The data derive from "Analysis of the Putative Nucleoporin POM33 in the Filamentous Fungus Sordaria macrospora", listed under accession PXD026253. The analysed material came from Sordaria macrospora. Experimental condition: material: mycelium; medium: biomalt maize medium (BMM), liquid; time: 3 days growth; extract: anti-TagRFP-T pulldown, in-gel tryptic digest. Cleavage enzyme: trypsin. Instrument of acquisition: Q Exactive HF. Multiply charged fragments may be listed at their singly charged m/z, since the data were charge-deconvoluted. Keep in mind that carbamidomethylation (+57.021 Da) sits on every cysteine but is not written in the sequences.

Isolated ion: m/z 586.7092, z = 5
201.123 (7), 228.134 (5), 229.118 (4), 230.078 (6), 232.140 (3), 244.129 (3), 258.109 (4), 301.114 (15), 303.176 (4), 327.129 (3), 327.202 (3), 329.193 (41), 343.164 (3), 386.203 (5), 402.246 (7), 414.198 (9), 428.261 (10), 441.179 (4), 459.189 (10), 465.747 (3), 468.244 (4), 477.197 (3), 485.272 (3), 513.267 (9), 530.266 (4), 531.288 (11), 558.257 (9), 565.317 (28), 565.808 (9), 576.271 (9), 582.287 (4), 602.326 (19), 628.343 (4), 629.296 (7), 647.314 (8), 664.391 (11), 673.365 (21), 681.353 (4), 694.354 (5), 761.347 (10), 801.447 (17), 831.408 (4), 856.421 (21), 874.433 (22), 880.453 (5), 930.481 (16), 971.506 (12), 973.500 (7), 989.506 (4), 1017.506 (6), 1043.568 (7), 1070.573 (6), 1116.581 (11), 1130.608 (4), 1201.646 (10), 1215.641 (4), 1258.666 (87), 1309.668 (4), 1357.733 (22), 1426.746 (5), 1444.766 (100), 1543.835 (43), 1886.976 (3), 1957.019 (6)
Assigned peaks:
232.14  y(2)
329.19  y(3)
428.26  y(4)
565.32  y(5)
664.39  y(6)
801.45  y(7)
930.48  y(8)
465.75  y(8) 2+
1043.57  y(9)
1130.61  y(10)
565.81  y(10) 2+
1201.65  y(11)
1258.67  y(12)
1357.73  y(13)
1444.77  y(14)
1543.84  y(15)
1957.02  y(19)
229.12  b(2)
477.20  b(4)
576.27  b(5)
647.31  b(6)
761.35  b(7)
874.43  b(8)
973.50  b(9)
1886.98  b(19)
1426.75  y(14)-H2O
459.19  b(4)-H2O
558.26  b(5)-H2O
629.30  b(6)-H2O
856.42  b(8)-H2O
201.12  a(2)
228.13  int(NL)
230.08  int(DN)
244.13  int(SVG)
301.11  int(ADN)
327.20  int(NLV)
343.16  int(DNL)
414.20  int(ADNL)
Best match: EVTM[Oxidation]VANLVADNLVSVGASLEHVHVPGR
Confidence: very high, 99%
PTMs: oxidation on M4; Calculated monoisotopic mass: 2928.5127 Da; Mass error: -1.1 ppm; Explained intensity: 77%; Bond coverage: 21 of 27; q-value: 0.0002